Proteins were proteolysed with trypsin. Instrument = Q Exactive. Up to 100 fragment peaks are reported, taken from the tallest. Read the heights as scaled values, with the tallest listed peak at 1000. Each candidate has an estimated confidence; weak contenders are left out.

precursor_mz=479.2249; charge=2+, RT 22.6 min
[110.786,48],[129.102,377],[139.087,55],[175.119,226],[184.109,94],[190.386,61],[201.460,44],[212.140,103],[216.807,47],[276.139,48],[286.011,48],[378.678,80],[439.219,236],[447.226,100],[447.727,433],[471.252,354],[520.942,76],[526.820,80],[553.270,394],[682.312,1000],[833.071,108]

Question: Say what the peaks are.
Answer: y1 +R = 175.119; y4 +NYT = 553.270; y5 +E = 682.312; b2 +M[Oxidation]K = 276.139; b2-CH4SO = 212.140; precursor-CH4SO++ = 447.226

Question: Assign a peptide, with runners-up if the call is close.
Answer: M[Oxidation]KENYTR, probability 0.95

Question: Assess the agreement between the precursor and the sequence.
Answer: Calculated m/z 479.2266 implies an error of -3.5 ppm.